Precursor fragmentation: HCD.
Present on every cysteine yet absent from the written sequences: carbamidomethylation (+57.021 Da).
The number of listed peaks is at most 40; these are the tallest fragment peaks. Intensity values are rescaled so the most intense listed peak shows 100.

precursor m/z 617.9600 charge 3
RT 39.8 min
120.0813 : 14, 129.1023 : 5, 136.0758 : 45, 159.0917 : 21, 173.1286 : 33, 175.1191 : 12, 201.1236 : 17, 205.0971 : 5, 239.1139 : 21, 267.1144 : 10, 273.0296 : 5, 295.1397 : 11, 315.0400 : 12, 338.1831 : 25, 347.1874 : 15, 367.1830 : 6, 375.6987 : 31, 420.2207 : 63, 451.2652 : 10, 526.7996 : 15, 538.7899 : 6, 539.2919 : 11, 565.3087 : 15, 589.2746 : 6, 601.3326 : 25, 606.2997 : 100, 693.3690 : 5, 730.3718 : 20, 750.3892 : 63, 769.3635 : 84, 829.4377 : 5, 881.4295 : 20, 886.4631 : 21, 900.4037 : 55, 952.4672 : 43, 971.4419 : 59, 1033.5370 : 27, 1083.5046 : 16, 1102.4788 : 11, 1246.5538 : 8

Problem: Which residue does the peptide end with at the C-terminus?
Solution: Arginine (R)

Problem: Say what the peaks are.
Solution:
y5: 606.2997
y6: 769.3635
b7: 750.3892
y4: 420.2207
y8: 971.4419
y7: 900.4037
immonium Y: 136.0758
b9: 952.4672
b7^2: 375.6987
b3: 338.1831
b2: 239.1139
immonium W: 159.0917
b8: 881.4295
b10: 1083.5046
b6^2: 347.1874
b5: 565.3087
y1: 175.1191
y5-NH3^2: 295.1397
y9: 1102.4788
b4: 451.2652
y5-NH3: 589.2746
b7-NH3^2: 367.1830
b6: 693.3690

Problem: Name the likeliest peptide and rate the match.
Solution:
1) THVINQGMAMYWGTSR (high, 99%)

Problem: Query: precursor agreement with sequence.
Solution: That is an error of +1.4 ppm, since the calculated m/z is 617.9591.